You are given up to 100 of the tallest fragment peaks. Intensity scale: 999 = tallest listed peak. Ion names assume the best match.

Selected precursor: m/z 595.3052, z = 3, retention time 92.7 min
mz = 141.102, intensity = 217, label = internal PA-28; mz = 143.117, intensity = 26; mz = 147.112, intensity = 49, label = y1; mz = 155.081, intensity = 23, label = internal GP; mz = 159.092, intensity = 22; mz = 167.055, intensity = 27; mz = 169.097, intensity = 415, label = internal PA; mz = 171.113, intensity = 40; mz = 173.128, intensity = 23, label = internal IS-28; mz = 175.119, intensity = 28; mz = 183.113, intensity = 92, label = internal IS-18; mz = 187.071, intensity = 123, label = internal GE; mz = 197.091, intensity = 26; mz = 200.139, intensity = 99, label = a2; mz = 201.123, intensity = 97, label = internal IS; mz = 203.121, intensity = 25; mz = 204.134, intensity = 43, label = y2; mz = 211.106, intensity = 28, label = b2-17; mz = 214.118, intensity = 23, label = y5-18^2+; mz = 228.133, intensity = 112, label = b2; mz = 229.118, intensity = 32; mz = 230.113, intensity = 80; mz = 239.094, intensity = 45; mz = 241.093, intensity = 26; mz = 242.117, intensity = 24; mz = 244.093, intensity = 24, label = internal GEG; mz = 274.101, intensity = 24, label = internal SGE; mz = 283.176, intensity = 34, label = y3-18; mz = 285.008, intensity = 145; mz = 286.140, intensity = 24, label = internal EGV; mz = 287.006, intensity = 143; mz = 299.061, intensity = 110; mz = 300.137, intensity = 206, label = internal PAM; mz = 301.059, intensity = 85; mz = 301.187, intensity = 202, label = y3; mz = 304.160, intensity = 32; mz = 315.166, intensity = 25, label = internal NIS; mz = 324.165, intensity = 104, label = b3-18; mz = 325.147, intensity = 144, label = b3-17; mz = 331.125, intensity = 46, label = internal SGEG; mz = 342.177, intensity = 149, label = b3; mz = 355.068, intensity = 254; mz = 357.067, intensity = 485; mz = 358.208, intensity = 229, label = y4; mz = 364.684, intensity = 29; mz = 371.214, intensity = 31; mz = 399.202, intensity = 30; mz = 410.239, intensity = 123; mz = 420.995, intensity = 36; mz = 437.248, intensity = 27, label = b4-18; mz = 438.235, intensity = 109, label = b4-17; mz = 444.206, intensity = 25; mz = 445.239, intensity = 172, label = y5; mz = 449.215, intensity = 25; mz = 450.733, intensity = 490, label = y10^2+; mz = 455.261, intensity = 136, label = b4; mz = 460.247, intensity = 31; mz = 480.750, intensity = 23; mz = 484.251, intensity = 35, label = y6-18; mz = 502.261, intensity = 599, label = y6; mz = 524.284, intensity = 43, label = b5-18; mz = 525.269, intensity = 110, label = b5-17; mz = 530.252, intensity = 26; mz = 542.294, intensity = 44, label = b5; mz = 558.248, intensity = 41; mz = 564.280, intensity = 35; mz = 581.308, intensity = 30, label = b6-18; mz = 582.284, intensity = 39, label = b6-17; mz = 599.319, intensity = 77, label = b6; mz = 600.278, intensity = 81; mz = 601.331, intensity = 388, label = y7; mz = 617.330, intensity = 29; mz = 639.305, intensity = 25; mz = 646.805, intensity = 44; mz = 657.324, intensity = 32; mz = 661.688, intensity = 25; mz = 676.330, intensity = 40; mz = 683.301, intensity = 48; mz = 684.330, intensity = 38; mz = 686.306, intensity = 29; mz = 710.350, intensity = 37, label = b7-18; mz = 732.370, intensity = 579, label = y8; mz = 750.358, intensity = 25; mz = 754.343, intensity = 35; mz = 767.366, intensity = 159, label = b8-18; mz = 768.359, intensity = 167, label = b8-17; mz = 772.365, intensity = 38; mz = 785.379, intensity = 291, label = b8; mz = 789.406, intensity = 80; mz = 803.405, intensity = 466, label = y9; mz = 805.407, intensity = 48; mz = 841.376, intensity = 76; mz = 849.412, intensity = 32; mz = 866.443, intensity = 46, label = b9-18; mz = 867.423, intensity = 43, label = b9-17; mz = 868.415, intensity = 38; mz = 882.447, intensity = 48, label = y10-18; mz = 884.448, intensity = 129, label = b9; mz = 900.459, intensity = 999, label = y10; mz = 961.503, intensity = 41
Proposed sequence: QVNISGEGVPAMVGSGPGK
Probability correct: 99%
Also possible: nothing close
Mods: none; Chemical formula: C75H126N22O26S; Precursor error: +0.2 ppm; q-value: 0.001

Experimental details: The sample: organism: Methanomassiliicoccus luminyensis; strain: DSM 25720; material: cells; extract: whole cell extract; time: 10 days growth. Proteolysis: trypsin. Data were collected with HCD fragmentation on Q Exactive.